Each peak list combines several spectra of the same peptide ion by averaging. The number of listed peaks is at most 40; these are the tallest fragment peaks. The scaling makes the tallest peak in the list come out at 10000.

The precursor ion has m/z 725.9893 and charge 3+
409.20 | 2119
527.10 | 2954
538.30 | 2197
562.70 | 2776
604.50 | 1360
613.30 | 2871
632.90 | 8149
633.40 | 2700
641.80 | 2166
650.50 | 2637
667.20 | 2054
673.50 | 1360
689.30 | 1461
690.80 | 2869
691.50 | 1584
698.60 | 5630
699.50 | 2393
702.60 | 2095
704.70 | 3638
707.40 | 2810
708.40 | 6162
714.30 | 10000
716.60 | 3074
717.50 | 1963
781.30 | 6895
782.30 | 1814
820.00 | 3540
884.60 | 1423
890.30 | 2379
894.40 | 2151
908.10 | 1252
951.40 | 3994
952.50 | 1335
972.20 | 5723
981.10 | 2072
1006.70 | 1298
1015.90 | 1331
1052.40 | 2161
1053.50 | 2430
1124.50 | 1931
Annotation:
- b13-H2O(2+), 632.90
- y6, 781.30
- b14(2+), 698.60
- y8, 951.40
- b16(2+), 820.00
- b10(2+) or y9(2+), 527.10
- b12(2+) or b7-NH3, 613.30
- b11(2+) or y10(2+), 562.70
- b10, 1053.50
- b9, 890.30
- y4, 538.30
- b13(2+), 641.80
- y9, 1052.40
- y7, 894.40
- y3, 409.20
- y18(2+), 981.10
- y5, 667.20
- b11, 1124.50
- y6 isotope, 782.30
- y12-H2O(2+), 691.50
- b14-H2O(2+), 689.30
- b17(2+), 884.60
- b12-H2O(2+), 604.50
- b19(2+), 1015.90
- y16-H2O(2+), 908.10
Match: SQGASQAM(+15.99)LYATGLNEEDM(+15.99)K (confidence 0.99)
Elemental formula: C88H142N24O36S2
Backbone bonds with an ion: 11 of 19
Protein match: Dihydroxy-acid dehydratase, mitochondrial (SPAC17G8.06c, Q10318)
Location: 49-68
Protein's organism: Schizosaccharomyces pombe

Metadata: Source species: Schizosaccharomyces pombe. The peptide ions were fragmented by CID. The fragment scans are low resolution (about ±0.5 m/z).